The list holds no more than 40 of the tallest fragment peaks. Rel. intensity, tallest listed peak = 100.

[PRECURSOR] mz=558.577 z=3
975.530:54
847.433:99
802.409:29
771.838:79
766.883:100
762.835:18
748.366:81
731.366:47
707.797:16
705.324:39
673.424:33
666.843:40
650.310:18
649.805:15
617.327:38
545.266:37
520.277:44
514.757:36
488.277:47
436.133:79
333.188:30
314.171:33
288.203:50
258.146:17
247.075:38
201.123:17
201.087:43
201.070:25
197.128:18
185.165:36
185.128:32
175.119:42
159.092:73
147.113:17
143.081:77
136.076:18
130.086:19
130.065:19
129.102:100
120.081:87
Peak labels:
* 147.113 = y1 +K
* 520.277 = y5
* 649.805 = y12^2
* 771.838 = y14^2 +DE
* 247.075 = b2 +MD
* 129.102 = y1-H2O
* 130.086 = y1-NH3
* 258.146 = y2-NH3
* 705.324 = y13-H2O^2
* 762.835 = y14-H2O^2
* 159.092 = imm. W
* 650.310 = y12^2 iso1
Best match: MDEWGVDIAVTGSQK plus a calcium ion in place of two protons (+37.947 Da), site not determined
How sure: uncertain, 40%

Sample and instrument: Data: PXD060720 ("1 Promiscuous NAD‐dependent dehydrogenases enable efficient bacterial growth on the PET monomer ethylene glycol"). The sample was obtained from Paracoccus denitrificans SD1. Conditions of this sample: material: cells. Digested with trypsin. MS instrument: Orbitrap Exploris 480 | fragmentation: HCD.